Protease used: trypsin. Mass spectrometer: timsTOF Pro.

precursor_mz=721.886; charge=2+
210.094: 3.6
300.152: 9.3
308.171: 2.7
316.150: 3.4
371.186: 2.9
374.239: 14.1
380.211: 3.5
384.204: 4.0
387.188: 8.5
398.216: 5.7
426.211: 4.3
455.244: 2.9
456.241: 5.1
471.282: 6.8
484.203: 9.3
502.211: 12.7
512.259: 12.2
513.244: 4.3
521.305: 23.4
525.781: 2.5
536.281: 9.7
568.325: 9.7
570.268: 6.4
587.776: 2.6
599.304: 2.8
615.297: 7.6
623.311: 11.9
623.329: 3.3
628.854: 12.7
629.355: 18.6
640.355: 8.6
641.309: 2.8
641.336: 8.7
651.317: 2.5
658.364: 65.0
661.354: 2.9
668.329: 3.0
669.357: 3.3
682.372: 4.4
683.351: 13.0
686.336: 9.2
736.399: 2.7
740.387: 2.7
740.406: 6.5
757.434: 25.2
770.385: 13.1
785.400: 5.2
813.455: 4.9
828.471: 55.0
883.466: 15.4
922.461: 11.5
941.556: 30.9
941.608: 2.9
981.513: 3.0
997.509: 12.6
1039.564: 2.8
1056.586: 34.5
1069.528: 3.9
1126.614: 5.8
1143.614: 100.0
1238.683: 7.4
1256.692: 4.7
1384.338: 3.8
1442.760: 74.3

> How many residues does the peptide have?
Length: 13 residues.

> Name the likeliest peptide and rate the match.
1) DALSDLAVHFLNK, probability 99%

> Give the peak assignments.
mz,ion
374.239,y3 +LNK
521.305,y4 +F
658.364,y5 +H
757.434,y6 +V
828.471,y7 +A
941.556,y8 +L
471.282,y8++
1056.586,y9 +D
1143.614,y10 +S
1256.692,y11 +L
628.854,y11++
300.152,b3 +DAL
387.188,b4 +S
502.211,b5 +D
615.297,b6 +L
686.336,b7 +A
785.400,b8 +V
922.461,b9 +H
1069.528,b10 +F
641.336,y5-NH3
740.406,y6-NH3
1039.564,y9-NH3
1238.683,y11-H2O
484.203,b5-H2O
668.329,b7-H2O
1442.760,parent
308.171,internal AVH
316.150,internal LSD
384.204,internal VHF
398.216,internal HFL
512.259,internal HFLN
629.355,y11++ isotope

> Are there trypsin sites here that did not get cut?
No.